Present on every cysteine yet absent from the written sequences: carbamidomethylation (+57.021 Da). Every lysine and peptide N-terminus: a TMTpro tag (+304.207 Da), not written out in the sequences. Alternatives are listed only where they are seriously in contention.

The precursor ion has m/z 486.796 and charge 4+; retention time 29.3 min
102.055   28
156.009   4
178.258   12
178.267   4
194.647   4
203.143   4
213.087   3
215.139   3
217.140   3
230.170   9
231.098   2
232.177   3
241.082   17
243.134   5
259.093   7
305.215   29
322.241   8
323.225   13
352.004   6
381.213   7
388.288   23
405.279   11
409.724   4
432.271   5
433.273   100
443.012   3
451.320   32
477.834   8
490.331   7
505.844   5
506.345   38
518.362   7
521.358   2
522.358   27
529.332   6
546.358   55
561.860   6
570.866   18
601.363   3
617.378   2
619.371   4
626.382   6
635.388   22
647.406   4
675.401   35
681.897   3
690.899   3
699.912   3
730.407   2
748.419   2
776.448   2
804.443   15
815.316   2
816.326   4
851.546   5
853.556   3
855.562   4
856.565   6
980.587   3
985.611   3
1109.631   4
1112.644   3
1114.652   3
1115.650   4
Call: QLEEEGKAK (almost certain)
Mods: only the fixed ones; Explained intensity: 74%; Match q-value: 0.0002; Source protein: Myosin-6 (Myh6, Q02566); Location: 1320-1328; Species: Mus musculus
Assigned peaks: [(451.320, "y1"), (522.358, "y2"), (477.834, "y3++"), (506.345, "y4++"), (570.866, "y5++"), (635.388, "y6++"), (699.912, "y7++"), (433.273, "b1"), (546.358, "b2"), (675.401, "b3"), (804.443, "b4"), (561.860, "y5-H2O++"), (626.382, "y6-H2O++"), (690.899, "y7-H2O++"), (529.332, "b2-NH3"), (405.279, "a1"), (518.362, "a2"), (647.406, "a3"), (776.448, "a4"), (215.139, "LE-CO internal"), (231.098, "EE-CO internal"), (241.082, "EE-H2O internal"), (243.134, "LE internal"), (259.093, "EE internal"), (490.331, "GK internal"), (601.363, "EGK-H2O internal"), (619.371, "EGK internal"), (748.419, "EEGK internal"), (102.055, "immonium E"), (305.215, "intact tag")]

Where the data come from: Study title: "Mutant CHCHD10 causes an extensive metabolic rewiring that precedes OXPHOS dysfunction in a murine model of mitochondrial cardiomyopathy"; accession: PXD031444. The sample originates from Mus musculus. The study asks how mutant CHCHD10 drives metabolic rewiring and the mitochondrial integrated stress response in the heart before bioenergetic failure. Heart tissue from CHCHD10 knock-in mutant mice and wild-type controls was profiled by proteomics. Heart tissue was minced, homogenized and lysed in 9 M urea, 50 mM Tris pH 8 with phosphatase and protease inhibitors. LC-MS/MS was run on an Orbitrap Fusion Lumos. Experimental condition: material: heart. Enzyme: trypsin. Instrument: Orbitrap Fusion Lumos (fragmentation by HCD).